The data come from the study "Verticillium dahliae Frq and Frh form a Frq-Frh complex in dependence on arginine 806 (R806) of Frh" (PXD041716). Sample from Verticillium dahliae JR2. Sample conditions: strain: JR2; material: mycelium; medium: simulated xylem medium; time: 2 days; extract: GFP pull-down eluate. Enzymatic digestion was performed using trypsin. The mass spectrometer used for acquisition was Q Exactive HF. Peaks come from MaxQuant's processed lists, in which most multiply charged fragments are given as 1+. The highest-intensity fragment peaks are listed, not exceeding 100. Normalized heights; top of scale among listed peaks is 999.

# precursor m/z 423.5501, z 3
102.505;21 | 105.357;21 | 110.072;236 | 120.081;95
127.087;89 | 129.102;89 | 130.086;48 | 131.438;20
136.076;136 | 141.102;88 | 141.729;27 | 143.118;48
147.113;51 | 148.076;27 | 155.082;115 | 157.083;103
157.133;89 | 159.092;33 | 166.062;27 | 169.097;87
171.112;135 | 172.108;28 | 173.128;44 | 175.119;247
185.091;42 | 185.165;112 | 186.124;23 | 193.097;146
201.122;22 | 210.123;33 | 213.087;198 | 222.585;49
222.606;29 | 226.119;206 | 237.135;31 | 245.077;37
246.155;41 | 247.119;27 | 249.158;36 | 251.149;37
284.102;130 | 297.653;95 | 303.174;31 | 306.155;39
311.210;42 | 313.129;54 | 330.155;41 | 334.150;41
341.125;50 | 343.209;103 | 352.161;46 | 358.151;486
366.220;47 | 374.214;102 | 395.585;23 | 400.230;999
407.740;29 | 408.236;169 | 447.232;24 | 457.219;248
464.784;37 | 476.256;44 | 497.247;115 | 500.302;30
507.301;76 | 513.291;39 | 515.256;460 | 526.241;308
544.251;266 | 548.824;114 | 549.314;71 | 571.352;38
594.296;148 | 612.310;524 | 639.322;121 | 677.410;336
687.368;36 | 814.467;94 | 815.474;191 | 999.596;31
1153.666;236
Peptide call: (+57.02)-YHVSLPDGPAR
Estimated confidence: low
Also possible: YH(+57.02)VSLPDGPAR (very low)
The doubt is over which residue is modified.
Annotation, assuming the first: immonium H at 110.07, internal GP-28 at 127.09, immonium Y at 136.08, internal PA-28 at 141.10, internal GP at 155.08, internal PA at 169.10, y3^2+ at 172.11, internal SL-28 at 173.13, y1 at 175.12, internal PD-28 at 185.09, a1 at 193.10, internal SL at 201.12, internal PD at 213.09, internal GPA at 226.12, internal HV at 237.14, y2 at 246.16, y6-18^2+ at 297.65, a2 at 330.16, y3 at 343.21, b2 at 358.15, y4 at 400.23, b3 at 457.22, y5-18 at 497.25, y5 at 515.26, b4-18 at 526.24, b4 at 544.25, y6-18 at 594.30, y6 at 612.31, b5-18 at 639.32